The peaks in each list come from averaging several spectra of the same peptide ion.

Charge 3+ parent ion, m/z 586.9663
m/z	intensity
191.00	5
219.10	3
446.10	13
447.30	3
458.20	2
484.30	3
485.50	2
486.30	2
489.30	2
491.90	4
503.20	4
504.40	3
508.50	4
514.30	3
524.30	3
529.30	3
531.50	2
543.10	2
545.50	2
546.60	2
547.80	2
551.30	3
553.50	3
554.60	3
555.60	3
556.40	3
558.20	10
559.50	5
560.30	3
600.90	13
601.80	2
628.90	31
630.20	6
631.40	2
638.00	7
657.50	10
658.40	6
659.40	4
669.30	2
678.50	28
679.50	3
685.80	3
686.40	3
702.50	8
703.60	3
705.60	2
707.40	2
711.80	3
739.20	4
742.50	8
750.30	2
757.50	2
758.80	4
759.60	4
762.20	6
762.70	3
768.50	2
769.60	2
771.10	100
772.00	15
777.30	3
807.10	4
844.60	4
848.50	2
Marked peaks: 771.10 = y15(2+); 628.90 = y12(2+); 678.50 = y13(2+); 446.10 = y4; 600.90 = b12(2+); 657.50 = b13(2+); 558.20 = y10(2+); 742.50 = y14(2+) or b15(2+); 630.20 = y6; 191.00 = a2; 503.20 = b5; 219.10 = b2; 777.30 = y7; 447.30 = y4 isotope; 848.50 = y8
Suggested sequence: AFGQVAAHEAM[Oxidation]ALGIEK
How sure: very strong, 99%
Chemical formula: C77H123N21O24S
Calculated mass: 1757.8771 Da
Bonds covered: 9 of 16
Protein match: Hydroxycarboxylate dehydrogenase B (hcxB, P30178)
Organism: Escherichia coli
Stretches of unproven order: A1-F2, G3-Q4, H8-E9, G14-K17

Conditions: The sample under study is from Escherichia coli. Fragmentation: CID. The fragment scans are low resolution (about ±0.5 m/z).